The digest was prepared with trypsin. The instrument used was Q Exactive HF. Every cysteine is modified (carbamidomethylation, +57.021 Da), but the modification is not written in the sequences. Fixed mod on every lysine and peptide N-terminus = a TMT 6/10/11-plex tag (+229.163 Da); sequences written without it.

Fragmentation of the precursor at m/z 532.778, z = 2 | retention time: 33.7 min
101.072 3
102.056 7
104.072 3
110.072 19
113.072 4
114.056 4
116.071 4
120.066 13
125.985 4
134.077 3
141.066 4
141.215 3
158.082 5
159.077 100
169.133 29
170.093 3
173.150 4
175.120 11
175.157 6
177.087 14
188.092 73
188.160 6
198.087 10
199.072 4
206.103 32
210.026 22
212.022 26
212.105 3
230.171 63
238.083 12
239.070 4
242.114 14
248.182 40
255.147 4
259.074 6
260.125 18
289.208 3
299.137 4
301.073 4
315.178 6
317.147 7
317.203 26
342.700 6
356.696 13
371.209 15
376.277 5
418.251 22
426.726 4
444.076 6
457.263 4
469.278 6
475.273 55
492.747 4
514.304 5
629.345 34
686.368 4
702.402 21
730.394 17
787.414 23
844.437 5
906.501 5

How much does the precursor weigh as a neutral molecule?
Take the m/z, subtract 1.00728, multiply what remains by 2, and you get 1063.541 Da.

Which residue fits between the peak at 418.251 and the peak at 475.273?
The two peaks differ by 57.022; this matches glycine (G), residue mass 57.021.

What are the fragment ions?
102.056: y1-H2O, 120.066: y1, 159.077: y2-H2O, 177.087: y2, 212.105: internal GPG, 230.171: cleaved tag, 260.125: y3-H2O, 289.208: a1, 317.147: y4-H2O, 317.203: b1, 418.251: b2, 457.263: b3-H2O, 475.273: b3, 629.345: b5, 702.402: a6, 730.394: b6, 787.414: b7

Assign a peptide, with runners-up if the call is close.
STGPGTGTGT
Confidence: very high

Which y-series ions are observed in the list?
y1 and y2.